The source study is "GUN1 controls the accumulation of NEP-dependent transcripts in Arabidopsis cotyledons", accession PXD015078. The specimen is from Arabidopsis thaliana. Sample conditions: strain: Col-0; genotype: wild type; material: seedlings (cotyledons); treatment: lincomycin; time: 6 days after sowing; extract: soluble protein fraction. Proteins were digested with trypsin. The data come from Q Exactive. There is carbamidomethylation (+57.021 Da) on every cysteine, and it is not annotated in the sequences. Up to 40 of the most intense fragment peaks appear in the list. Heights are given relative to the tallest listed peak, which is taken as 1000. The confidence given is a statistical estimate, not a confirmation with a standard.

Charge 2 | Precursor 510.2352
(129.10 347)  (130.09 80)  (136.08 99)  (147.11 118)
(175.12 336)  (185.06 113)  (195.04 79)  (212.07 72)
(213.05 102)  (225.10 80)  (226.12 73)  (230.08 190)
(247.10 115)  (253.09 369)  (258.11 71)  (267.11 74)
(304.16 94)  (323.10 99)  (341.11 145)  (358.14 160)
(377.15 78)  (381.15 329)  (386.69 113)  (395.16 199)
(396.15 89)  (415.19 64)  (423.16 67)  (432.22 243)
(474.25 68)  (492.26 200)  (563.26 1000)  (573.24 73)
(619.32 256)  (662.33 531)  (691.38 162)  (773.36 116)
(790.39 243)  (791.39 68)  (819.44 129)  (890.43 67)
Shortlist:
* DNQVMQER	very strong, 99%
Calculated mass: 1018.4502 Da
Mass error: +5.5 ppm
Cleavages seen: 6 of 7
Precursor neutral mass: 1018.456 Da
Peaks accounted for: 175.12 is y1+ | 304.16 is y2+ | 432.22 is y3+ | 563.26 is y4+ | 662.33 is y5+ | 790.39 is y6+ | 230.08 is b2+ | 358.14 is b3+ | 415.19 is y3-NH3+ | 773.36 is y6-NH3+ | 386.69 is y6-H2O++ | 212.07 is b2-H2O+ | 213.05 is b2-NH3+ | 341.11 is b3-NH3+ | 258.11 is internal QE